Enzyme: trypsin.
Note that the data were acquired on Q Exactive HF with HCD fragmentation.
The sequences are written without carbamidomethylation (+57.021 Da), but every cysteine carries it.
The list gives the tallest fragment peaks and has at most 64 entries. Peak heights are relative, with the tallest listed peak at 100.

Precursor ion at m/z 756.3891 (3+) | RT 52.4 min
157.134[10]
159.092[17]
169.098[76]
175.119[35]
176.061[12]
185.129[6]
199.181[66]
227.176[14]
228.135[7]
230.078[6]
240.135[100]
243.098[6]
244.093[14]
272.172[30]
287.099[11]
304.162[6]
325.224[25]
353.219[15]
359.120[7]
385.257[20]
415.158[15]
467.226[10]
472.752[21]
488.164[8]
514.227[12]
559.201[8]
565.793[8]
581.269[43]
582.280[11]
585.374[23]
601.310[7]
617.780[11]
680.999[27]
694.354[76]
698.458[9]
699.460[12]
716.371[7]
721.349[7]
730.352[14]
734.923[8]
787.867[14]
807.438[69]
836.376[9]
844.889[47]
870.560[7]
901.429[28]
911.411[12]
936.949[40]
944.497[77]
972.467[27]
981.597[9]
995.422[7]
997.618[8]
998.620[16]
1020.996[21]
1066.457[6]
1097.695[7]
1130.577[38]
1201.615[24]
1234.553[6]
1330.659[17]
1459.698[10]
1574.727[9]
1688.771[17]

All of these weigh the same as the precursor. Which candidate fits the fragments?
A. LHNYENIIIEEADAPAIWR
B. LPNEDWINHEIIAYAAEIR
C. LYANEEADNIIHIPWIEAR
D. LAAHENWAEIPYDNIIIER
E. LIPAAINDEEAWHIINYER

LIPAAINDEEAWHIINYER, labeled E. The matched b and y ions number 1 for A, 1 for B, 1 for C, 3 for D and 24 for E.

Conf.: 99%
Matched peaks: 157.134 (internal AI-CO), 159.092 (immonium W), 169.098 (internal PA), 175.119 (y1), 185.129 (internal AI), 199.181 (a2), 227.176 (b2), 228.135 (internal IN), 230.078 (internal ND), 240.135 (internal PAA), 304.162 (y2), 353.219 (internal IPAA), 359.120 (internal NDE), 467.226 (y3), 472.752 (y7++), 488.164 (internal NDEE), 565.793 (y8++), 581.269 (y4), 601.310 (y9++), 680.999 (y17+++), 694.354 (y5), 721.349 (y11-H2O++), 730.352 (y11++), 787.867 (y12++), 807.438 (y6), 836.376 (y13-NH3++), 844.889 (y13++), 901.429 (y14++), 936.949 (y15++), 944.497 (y7), 972.467 (y16++), 1020.996 (y17++), 1130.577 (y8), 1201.615 (y9), 1330.659 (y10), 1459.698 (y11), 1574.727 (y12), 1688.771 (y13)